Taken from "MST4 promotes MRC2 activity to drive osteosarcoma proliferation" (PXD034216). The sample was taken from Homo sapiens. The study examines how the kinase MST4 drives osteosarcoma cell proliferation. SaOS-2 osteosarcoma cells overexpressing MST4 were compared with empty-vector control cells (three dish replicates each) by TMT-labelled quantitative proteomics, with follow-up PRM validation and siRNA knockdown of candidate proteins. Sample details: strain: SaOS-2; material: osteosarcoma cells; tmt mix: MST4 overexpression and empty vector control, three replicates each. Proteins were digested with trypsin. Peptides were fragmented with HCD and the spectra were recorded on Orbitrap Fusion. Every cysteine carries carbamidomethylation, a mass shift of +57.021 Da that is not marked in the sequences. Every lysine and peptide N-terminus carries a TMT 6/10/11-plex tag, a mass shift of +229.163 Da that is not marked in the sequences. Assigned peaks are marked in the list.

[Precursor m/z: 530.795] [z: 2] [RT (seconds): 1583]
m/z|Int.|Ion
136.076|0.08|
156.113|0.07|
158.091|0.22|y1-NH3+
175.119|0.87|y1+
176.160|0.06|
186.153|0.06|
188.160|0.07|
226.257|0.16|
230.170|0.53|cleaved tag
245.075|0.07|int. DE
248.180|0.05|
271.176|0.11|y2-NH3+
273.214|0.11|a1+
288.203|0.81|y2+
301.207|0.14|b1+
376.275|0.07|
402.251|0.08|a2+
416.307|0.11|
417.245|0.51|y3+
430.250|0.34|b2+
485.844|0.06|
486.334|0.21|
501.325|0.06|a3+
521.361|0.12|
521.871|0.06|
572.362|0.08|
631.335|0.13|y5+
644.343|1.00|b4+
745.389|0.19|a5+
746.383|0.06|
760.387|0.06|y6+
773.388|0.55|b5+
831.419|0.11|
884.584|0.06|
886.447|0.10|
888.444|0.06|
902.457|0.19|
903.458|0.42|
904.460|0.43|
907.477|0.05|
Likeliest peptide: AEVDELR (confidence 95%)
Bond coverage: 5 of 6
Observed mass: 1059.575 Da
Stretches of unproven order: V3-D4